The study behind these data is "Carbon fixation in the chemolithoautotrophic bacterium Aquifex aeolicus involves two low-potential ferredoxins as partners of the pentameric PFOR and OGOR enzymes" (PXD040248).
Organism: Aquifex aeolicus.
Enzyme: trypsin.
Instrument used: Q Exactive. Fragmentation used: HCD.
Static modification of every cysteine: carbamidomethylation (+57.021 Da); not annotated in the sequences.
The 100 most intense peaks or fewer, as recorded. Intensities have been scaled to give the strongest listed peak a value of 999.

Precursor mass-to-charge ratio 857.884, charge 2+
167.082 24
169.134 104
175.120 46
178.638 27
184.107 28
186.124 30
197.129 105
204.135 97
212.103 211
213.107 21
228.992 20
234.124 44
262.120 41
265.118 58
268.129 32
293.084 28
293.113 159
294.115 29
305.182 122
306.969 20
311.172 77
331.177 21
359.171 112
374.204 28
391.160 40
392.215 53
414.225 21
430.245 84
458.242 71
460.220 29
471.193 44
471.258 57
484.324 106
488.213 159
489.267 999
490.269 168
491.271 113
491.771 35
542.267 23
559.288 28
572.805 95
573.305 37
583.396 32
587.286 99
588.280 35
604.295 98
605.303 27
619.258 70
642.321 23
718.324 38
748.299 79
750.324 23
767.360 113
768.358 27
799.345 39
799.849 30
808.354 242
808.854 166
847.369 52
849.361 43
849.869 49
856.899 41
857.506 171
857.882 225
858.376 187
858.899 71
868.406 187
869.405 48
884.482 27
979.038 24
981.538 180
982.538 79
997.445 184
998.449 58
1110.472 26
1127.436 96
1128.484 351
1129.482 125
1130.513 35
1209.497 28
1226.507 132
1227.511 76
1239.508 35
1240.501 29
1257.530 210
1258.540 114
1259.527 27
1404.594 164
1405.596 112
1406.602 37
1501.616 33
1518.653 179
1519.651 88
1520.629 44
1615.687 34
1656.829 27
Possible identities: {"VPNFEMETYDPSTGK": "firm"}
Molecular formula: C75H111N17O27S; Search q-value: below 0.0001; Source protein: Alkyl hydroperoxide reductase C (ahpC1, O66779); Organism: Aquifex aeolicus; Order not shown by the fragments: G14-K15
Peak annotations:
204.135,y2 +GK
305.182,y3 +T
392.215,y4 +S
489.267,y5 +P
604.295,y6 +D
767.360,y7 +Y
868.406,y8 +T
997.445,y9 +E
1128.484,y10 +M
1257.530,y11 +E
1404.594,y12 +F
1518.653,y13 +N
1615.687,y14 +P
808.354,y14 2+
197.129,b2 +VP
311.172,b3 +N
458.242,b4 +F
587.286,b5 +E
718.324,b6 +M
847.369,b7 +E
1226.507,b10 +TYD
186.124,y2-H2O
374.204,y4-H2O
471.258,y5-H2O
750.324,y7-NH3
1110.472,y10-H2O
1239.508,y11-H2O
1501.616,y13-NH3
799.345,y14-H2O 2+
169.134,a2
430.245,a4
559.288,a5
857.882,precursor 2+
184.107,internal PN-CO
212.103,internal PN
234.124,internal NF-CO
262.120,internal NF
265.118,internal TY
359.171,internal PNF
391.160,internal NFE
488.213,internal PNFE
619.258,internal PNFEM
748.299,internal PNFEME
213.107,internal PN M+1
490.269,y5 M+1
491.271,y5 M+2
605.303,y6 M+1
768.358,y7 M+1
799.849,y14-H2O 2+ M+1
808.854,y14 2+ M+1
858.376,precursor 2+ M+1
869.405,y8 M+1
998.449,y9 M+1
1129.482,y10 M+1
1227.511,b10 M+1
1240.501,y11-H2O M+1
1258.540,y11 M+1
1405.596,y12 M+1
1406.602,y12 M+2
1519.651,y13 M+1